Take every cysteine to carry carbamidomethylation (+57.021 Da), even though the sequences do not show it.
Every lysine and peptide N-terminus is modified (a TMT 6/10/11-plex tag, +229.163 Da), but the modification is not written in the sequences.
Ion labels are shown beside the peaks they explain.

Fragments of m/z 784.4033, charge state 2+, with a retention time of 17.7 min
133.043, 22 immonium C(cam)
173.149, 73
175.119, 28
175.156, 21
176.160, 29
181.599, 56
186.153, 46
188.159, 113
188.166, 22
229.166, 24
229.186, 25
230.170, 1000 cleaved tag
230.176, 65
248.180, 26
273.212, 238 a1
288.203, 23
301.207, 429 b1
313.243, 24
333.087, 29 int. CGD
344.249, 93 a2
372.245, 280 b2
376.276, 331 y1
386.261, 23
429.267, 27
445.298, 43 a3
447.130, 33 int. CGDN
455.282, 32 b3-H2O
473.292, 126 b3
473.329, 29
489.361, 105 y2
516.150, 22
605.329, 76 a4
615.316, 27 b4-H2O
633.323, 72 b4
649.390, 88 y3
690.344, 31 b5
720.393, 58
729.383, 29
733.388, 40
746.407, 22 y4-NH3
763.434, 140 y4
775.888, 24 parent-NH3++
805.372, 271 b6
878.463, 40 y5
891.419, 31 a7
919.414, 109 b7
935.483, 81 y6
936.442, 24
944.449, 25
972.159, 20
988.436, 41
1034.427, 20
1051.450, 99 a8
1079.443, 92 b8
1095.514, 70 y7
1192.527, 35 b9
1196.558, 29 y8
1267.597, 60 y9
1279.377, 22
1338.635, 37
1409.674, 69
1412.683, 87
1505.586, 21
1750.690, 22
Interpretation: AATCGDNCIK
Certainty: 99%
PTMs: only the fixed ones
Molecular formula: C58[13C]8H112N16[15N]2O21S2
Theoretical neutral mass: 1566.7900 Da
Precursor mass error: +1.3 ppm
Explained intensity: 78%
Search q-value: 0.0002

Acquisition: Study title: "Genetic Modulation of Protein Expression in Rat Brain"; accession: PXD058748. The sample is from Rattus norvegicus. The sample: material: whole brain. The digest was prepared with trypsin. How were the spectra acquired? On Orbitrap Fusion, using HCD.